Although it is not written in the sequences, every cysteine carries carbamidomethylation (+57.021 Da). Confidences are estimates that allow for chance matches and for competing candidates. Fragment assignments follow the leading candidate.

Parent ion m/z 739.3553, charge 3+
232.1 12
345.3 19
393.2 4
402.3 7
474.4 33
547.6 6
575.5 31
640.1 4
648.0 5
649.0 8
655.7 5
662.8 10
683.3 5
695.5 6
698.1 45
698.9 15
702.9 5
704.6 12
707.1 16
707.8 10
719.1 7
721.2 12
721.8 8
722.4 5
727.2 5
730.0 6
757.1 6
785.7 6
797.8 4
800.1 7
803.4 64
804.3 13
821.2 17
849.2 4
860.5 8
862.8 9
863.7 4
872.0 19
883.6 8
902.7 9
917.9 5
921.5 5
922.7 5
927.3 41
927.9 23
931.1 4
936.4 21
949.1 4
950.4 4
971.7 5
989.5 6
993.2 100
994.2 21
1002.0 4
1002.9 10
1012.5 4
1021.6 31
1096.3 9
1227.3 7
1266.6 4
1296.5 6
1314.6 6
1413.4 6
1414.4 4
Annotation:
232.1	y2
345.3	y3
474.4	y4
575.5	y5
704.6	y6
803.4	y7
402.3	y7²⁺
902.7	y8
989.5	y9
1002.9	y19²⁺
1314.6	b13
707.8	b14²⁺
757.1	b15²⁺
821.2	b16²⁺
872.0	b17²⁺
936.4	b18²⁺
993.2	b19²⁺
1021.6	b20²⁺
971.7	y9-H2O
649.0	b13-H2O²⁺
862.8	b17-H2O²⁺
927.9	b18-H2O²⁺ or b18-NH3²⁺
804.3	y7 M+1
Putative IDs:
  LVYGDGAGDTFMSVVETEIGR (99%)
Molecular formula: C96H150N24O34S
Theoretical neutral mass: 2215.0467 Da
Bonds covered: 10 of 20
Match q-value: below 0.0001
Order not fixed by the main ion series: L1-V2, Y3-M12

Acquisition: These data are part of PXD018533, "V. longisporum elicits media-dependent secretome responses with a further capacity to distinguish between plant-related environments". This sample is of Verticillium longisporum origin. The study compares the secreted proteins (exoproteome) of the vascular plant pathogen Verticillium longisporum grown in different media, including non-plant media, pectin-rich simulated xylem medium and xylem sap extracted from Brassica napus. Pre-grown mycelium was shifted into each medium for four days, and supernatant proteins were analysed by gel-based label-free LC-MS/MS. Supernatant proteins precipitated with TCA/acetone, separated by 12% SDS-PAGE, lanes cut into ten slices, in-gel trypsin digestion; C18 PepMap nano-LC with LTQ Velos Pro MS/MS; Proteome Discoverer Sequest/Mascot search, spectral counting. Experimental condition: strain: Vl43; material: culture supernatant (exoproteome); medium: simulated xylem medium; time: 4 days in test medium after 4 days pre-culture. Enzymatic digestion was performed using trypsin. The spectra come from LTQ Orbitrap Velos, and fragmentation was by CID. The fragment scans are low resolution (about ±0.5 m/z).